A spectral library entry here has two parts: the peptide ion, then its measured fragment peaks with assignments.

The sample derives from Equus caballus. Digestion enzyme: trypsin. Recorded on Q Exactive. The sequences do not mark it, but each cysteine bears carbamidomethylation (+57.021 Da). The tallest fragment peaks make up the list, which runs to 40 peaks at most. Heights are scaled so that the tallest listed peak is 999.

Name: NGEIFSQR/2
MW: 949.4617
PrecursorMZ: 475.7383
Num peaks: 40
130.050 38
136.076 42
144.077 195 a2
154.061 38 b2-18
155.045 195 b2-17
158.092 79 y1-17
159.077 40 int GE-28
172.072 538 b2
175.119 334 y1
187.071 69 int GE
197.056 38
197.129 63
215.139 46
216.098 93 int SQ
224.067 50
233.165 51 int IF-28
238.082 42
242.077 203
256.093 35
261.160 38 int IF
266.077 112
267.061 112
269.124 41
283.104 86 b3-18
284.088 201 b3-17
286.151 122 y2-17
301.114 495 b3
303.177 90 y2
310.139 33
356.156 50
373.183 124 y3-17
390.210 449 y3
519.267 57 y4-18
520.250 72 y4-17
537.278 999 y4
650.362 649 y5
761.393 38 y6-18
779.405 126 y6
836.427 106 y7
846.411 192
Probability correct: 99%